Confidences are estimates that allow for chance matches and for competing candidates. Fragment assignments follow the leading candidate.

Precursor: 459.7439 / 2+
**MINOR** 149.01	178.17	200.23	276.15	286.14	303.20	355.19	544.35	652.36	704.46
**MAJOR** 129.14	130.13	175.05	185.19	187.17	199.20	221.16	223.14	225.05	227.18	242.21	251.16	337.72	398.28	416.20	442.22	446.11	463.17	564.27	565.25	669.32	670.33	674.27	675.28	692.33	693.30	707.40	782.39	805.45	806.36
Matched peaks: 175.05 y1; 303.20 y2; 463.17 y3; 564.27 y4; 692.33 y5; 805.45 y6; 227.18 b2; 355.19 b3; 286.14 y2-NH3; 674.27 y5-H2O; 675.28 y5-NH3; 199.20 a2; 565.25 y4 13C; 693.30 y5 13C; 806.36 y6 13C
Possible peptides:
#1 ILQTC[Carbamidomethyl]QR (confidence 0.99)
Mods: carbamidomethylation on C5
Calculated monoisotopic mass: 917.4753 Da
Explained intensity: 50%
Bond coverage: 6 of 6
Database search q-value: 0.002
Organism: Homo sapiens

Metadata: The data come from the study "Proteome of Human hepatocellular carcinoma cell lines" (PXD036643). Species of origin: Homo sapiens. Sample conditions: run type: fraction series; strain: HCCLM3; material: cultured cells; health: hepatocellular carcinoma; medium: DMEM with 10% fetal bovine serum; extract: whole-cell lysate tryptic peptides, high-pH reversed-phase fractionated; fraction: 4. The proteins underwent trypsin digestion. Acquisition: HCD on Q Exactive HF. Fragments were measured at unit resolution, so match them within 0.5 m/z.